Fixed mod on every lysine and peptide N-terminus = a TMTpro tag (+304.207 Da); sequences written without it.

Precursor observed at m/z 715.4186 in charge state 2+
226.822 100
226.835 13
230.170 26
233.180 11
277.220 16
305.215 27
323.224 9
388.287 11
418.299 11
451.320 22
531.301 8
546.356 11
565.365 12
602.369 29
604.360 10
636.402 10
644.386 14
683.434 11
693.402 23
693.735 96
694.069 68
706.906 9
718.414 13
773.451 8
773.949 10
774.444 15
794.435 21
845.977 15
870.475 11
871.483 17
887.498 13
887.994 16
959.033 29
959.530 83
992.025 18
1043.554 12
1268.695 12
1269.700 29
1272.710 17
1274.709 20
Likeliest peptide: FLNDANK
Match probability: 90%
Competing matches: none close
Calculated mass: 1428.8222 Da; Precursor error: +0.3 ppm; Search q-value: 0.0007; Residues the ladder does not order: F1-L2, N3-D4, A5-N6
Marked peaks:
305.215: whole tag
451.320: y1
565.365: b2
636.402: y3
706.906: p-17^2
794.435: b4

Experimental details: This sample is of Bdellovibrio bacteriovorus HD100 origin. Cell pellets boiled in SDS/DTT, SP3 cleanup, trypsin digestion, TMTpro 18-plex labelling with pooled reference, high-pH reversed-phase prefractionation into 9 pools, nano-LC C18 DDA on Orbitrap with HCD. Recorded for this sample: strain: HD100 and K-12 MG1655; material: cell pellet; genotype: wild type; medium: Ca/HEPES buffer. The protein sample was treated with trypsin for digestion. The spectra were recorded on Orbitrap Fusion Lumos.